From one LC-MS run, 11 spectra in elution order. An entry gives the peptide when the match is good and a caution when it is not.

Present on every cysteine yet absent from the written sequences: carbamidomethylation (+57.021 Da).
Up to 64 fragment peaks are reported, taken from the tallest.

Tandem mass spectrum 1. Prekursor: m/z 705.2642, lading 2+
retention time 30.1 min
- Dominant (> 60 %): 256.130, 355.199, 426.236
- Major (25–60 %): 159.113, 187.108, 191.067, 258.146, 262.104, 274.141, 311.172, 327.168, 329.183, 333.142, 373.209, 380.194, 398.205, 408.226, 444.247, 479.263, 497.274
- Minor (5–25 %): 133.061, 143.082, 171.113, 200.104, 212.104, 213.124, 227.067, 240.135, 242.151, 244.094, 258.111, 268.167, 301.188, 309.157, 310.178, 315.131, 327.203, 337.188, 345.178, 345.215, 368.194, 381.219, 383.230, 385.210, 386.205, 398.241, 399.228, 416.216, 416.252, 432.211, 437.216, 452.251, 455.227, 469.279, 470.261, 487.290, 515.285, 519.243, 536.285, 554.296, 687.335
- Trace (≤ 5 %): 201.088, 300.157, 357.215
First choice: SAGEECDAAEGAEN, 0.40 / something else, 0.60
Peak identities: 133.061 y1; 244.094 y2-18; 262.104 y2; 315.131 y3-18; 333.142 y3

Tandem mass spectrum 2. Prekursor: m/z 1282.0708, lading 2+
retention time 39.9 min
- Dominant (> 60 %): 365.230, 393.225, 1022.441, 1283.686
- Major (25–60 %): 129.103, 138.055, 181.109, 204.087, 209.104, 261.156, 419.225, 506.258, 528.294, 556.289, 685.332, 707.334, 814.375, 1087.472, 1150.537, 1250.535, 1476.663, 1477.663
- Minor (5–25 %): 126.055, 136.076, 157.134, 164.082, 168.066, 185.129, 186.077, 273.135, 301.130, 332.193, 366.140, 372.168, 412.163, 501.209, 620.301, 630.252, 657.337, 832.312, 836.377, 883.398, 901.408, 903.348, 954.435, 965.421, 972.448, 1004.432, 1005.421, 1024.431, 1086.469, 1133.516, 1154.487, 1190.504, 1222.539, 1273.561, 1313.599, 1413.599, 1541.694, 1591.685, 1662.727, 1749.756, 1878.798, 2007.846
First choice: AIAHYEQ[Deamidated]SADYYKGEESNSSANK, 0.99
Peak identities: 129.103 y1-18; 136.076 imm. Y; 157.134 a2; 181.109 internal AH-28; 185.129 b2; 209.104 internal AH; 261.156 y2; 273.135 internal HY-28; 301.130 internal HY; 332.193 y3; 365.230 a4; 372.168 internal AHY; 393.225 b4; 419.225 y4; 501.209 internal AHYE; 506.258 y5; 528.294 a5; 556.289 b5; 620.301 y6; 657.337 a6; 685.332 b6; 707.334 y7; 814.375 b7; 836.377 y8; 883.398 b8-18; 901.408 b8; 954.435 b9-18; 965.421 y9; 972.448 b9; 1004.432 y18^2+; 1005.421 y10-17; 1022.441 y10; 1087.472 b10; 1133.516 y11-17; 1150.537 y11; 1154.487 y20^2+; 1222.539 a11; 1250.535 b11; 1273.561 p-17^2+; 1313.599 y12; 1413.599 b12; 1476.663 y13; 1477.663 y13 13C; 1541.694 b13; 1591.685 y14; 1662.727 y15; 1749.756 y16; 1878.798 y17; 2007.846 y18

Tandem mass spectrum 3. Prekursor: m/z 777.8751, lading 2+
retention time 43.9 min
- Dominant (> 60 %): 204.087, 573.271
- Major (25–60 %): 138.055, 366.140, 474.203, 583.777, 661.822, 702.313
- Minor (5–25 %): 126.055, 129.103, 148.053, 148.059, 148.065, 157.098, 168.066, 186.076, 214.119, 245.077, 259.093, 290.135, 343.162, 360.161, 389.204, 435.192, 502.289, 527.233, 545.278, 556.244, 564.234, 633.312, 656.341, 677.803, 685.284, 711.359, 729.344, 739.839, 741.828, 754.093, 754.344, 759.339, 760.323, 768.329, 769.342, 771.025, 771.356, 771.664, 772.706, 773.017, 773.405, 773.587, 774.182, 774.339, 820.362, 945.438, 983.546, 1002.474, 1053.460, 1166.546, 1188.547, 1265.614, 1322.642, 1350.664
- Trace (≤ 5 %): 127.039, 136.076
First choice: VQAEHSESGQLVGVD, 0.65 / something else, 0.35
Peak identities: 290.135 y3; 389.204 y4; 502.289 y5; 527.233 b10^2+; 583.777 b11^2+; 633.312 b12^2+; 661.822 b13^2+; 711.359 b14^2+; 1053.460 b10; 1166.546 b11; 1265.614 b12; 1322.642 b13

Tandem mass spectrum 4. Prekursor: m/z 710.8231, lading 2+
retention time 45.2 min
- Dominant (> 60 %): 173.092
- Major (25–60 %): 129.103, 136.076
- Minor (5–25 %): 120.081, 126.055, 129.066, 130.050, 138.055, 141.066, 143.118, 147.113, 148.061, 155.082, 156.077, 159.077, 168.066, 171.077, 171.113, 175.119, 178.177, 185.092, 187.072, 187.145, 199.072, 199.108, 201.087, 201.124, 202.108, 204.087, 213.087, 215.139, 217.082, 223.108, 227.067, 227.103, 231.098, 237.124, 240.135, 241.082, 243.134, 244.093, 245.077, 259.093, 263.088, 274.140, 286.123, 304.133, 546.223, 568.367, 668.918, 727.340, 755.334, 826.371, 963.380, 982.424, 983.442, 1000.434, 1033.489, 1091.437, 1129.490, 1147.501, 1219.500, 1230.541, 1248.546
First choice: GEGSSSLHASSFTPG, 0.99
Peak identities: 120.081 imm. F; 155.082 y2-18; 159.077 a2; 173.092 y2; 187.072 b2; 244.093 b3; 274.140 y3; 727.340 a8; 755.334 b8; 826.371 b9; 982.424 b11-18; 1000.434 b11; 1129.490 b12-18; 1147.501 b12; 1230.541 b13-18; 1248.546 b13

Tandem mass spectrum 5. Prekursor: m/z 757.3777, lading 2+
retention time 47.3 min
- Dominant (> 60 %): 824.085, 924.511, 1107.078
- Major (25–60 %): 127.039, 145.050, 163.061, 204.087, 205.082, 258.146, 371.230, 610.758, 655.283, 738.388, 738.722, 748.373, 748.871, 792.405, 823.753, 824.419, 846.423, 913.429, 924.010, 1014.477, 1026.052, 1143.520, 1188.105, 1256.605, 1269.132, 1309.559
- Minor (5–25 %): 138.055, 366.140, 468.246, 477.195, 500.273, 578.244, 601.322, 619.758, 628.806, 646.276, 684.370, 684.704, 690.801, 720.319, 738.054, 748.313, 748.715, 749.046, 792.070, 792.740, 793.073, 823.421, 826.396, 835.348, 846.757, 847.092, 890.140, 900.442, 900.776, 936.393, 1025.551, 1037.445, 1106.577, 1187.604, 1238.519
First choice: TGVIQ[Deamidated]TSTEQSFSK, 0.85 / something else, 0.15
Peak identities: 258.146 b3; 371.230 b4; 468.246 y4; 500.273 b5; 601.322 b6; 628.806 y11^2+; 748.373 p-18^2+; 748.871 p-18^2+ 13C; 826.396 y7; 900.442 b9-18; 913.429 y8; 1014.477 y9; 1143.520 y10; 1256.605 y11

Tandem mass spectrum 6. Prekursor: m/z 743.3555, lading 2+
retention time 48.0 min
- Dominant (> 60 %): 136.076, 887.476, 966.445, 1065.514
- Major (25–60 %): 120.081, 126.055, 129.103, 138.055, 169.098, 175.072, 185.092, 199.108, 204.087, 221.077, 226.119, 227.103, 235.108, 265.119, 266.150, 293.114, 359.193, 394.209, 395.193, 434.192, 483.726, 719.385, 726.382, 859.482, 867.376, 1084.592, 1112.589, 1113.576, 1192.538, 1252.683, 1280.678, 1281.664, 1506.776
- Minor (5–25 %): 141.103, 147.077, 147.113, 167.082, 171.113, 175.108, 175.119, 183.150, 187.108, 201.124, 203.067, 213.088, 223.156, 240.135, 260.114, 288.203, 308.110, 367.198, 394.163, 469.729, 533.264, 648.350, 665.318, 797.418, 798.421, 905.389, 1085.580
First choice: GHSHFVSDVVISSD, 0.90
Peak identities: 120.081 imm. F; 203.067 y2-18; 221.077 y2; 308.110 y3; 434.192 b8^2+; 483.726 b9^2+; 533.264 b10^2+; 665.318 b6; 867.376 b8; 966.445 b9; 1065.514 b10

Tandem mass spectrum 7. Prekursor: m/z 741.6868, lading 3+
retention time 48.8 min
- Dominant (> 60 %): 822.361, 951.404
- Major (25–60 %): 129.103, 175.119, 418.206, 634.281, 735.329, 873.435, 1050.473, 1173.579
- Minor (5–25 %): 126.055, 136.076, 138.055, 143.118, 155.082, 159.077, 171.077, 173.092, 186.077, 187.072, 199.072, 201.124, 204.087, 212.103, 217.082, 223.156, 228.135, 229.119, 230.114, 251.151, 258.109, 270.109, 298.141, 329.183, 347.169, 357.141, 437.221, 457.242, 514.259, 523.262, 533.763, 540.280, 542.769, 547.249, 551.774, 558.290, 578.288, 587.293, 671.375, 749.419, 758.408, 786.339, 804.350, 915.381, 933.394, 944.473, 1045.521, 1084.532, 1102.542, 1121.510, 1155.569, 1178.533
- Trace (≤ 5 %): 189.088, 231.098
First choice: KAEGATLSN[Deamidated]ATGAVESTSQ[Deamidated]AGDR, 0.99
Peak identities: 155.082 internal AT-18; 159.077 internal TG; 171.077 internal ST-18; 173.092 internal AT; 175.119 y1; 187.072 internal EG; 189.088 internal ST; 199.072 internal ES-18; 201.124 internal LS; 212.103 internal GAT-18; 217.082 internal ES; 228.135 internal GAV; 229.119 internal VE; 230.114 internal GAT; 258.109 internal AEG; 329.183 b3; 347.169 y3; 418.206 y4; 437.221 b9^2+; 457.242 b5; 514.259 b11-18^2+; 523.262 b11^2+; 540.280 b6-18; 542.769 b12-18^2+; 547.249 y5; 551.774 b12^2+; 558.290 b6; 578.288 b13-18^2+; 587.293 b13^2+; 634.281 y6; 671.375 b7; 735.329 y7; 758.408 b8; 804.350 y8-18; 822.361 y8; 873.435 b9; 933.394 y9-18; 944.473 b10; 951.404 y9; 1045.521 b11; 1050.473 y10; 1084.532 b12-18; 1102.542 b12; 1121.510 y11; 1155.569 b13-18; 1173.579 b13; 1178.533 y12

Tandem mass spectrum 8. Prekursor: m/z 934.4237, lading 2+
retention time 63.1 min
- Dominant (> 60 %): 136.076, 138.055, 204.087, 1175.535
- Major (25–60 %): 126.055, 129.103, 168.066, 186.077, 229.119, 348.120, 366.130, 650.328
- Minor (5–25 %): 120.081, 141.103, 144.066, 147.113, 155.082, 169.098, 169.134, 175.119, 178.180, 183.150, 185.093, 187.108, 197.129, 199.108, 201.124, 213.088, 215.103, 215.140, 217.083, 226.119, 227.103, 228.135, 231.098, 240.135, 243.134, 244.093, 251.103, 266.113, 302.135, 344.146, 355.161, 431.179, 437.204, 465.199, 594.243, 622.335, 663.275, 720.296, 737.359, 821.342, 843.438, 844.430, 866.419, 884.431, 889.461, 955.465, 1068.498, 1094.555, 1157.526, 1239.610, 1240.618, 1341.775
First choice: YSDVEVPASVTGHSFASD, 0.90
Peak identities: 120.081 imm. F; 136.076 imm. Y; 251.103 b2; 302.135 internal SDV; 344.146 internal DVE; 348.120 b3-18; 366.130 b3; 431.179 internal SDVE; 437.204 a4; 465.199 b4; 594.243 b5; 663.275 y6; 720.296 y7; 821.342 y8; 1157.526 y12-18; 1175.535 y12

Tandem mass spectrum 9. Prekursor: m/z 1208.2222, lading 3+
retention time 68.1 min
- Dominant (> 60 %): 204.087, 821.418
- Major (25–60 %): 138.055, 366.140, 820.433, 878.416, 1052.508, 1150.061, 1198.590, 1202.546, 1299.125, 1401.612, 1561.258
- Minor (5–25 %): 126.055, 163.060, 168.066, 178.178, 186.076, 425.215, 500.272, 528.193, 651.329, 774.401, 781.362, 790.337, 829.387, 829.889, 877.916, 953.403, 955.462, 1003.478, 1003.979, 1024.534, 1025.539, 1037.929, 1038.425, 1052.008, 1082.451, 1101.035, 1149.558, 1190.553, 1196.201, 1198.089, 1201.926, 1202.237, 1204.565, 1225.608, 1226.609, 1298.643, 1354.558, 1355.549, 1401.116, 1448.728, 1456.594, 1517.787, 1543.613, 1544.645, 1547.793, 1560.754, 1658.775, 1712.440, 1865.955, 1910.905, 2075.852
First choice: HQ[Deamidated]VVQDLPPANTFVGTGDTTSTGSEQ[Deamidated]YSDYSYR, 0.45 / HQVVQ[Deamidated]DLPPANTFVGTGDTTSTGSEQ[Deamidated]YSDYSYR, 0.40 / something else, 0.15
The peaks do not settle the modification site.
Peak identities for the first candidate: 425.215 y3; 651.329 b12^2+; 774.401 b14^2+; 790.337 y6; 821.418 b7; 953.403 y7; 1038.425 y19^2+; 1082.451 y8; 1202.546 p-17^3+; 1355.549 y11; 1401.612 y26^2+; 1448.728 b13; 1456.594 y12; 1543.613 y13; 1547.793 b14; 2075.852 y19

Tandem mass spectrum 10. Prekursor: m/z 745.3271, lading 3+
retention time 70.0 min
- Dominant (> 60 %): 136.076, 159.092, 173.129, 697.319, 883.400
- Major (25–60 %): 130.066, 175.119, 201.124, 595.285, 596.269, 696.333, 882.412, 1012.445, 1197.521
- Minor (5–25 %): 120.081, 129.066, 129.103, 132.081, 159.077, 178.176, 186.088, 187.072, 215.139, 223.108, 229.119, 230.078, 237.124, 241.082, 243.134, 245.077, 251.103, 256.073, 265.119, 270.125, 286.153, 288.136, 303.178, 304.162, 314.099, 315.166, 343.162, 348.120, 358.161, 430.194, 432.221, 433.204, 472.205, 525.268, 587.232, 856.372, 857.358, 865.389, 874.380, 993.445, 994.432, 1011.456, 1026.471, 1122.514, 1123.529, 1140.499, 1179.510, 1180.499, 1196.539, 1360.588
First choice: TVNDLEDSYGQ[Deamidated]Q[Deamidated]WTYEQR, 0.75 / TVNDLEDSYGQ[Deamidated]QWTYEQ[Deamidated]R, 0.20
The peaks do not settle the modification site.
Peak identities for the first candidate: 136.076 imm. Y; 159.077 internal GQ[Deamidated]-28; 159.092 imm. W; 173.129 a2; 175.119 y1; 187.072 internal GQ[Deamidated]; 201.124 b2; 215.139 internal LE-28; 223.108 internal SY-28; 229.119 internal DL; 230.078 internal ND; 237.124 internal TY-28; 243.134 internal LE; 245.077 internal ED; 251.103 internal SY; 265.119 internal TY; 270.125 internal WT-18; 286.153 y2-17; 288.136 internal WT; 303.178 y2; 315.166 b3; 343.162 internal NDL; 358.161 internal DLE; 430.194 b4; 432.221 y3; 472.205 internal NDLE; 525.268 b5-18; 595.285 y4; 696.333 y5; 856.372 b8-18; 857.358 b8-17; 865.389 y6-17; 874.380 b8; 882.412 y6; 993.445 y7-18; 994.432 y7-17; 1011.456 y7; 1140.499 y8; 1179.510 y9-18; 1180.499 y9-17; 1197.521 y9; 1360.588 y10

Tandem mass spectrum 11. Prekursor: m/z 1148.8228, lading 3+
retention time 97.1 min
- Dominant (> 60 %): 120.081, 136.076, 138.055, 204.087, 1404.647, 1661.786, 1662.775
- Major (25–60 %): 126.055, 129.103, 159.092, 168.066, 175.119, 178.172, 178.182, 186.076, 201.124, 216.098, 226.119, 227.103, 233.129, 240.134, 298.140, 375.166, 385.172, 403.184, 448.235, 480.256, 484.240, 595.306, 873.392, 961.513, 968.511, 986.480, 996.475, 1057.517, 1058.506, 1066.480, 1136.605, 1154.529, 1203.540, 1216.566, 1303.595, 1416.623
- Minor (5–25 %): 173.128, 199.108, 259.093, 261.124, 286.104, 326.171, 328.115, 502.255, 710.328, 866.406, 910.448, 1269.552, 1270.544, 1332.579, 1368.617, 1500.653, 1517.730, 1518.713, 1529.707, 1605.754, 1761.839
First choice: LSGAEPDDEEYQEFEEMLEHAEAAQ[Deamidated]DFASR, 0.85 / something else, 0.15
Peak identities: 120.081 imm. F; 136.076 imm. Y; 173.128 a2; 175.119 y1; 201.124 b2; 240.134 b3-18; 480.256 y4; 866.406 y8; 1066.480 y10; 1203.540 y11; 1332.579 y12

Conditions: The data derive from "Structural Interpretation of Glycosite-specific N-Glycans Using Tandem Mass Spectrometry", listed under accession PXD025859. Sample details: organism: Mus musculus; material: brain; treatment: sialidase. Proteins were digested with trypsin. MS/MS on Orbitrap Fusion Lumos, fragmentation by HCD.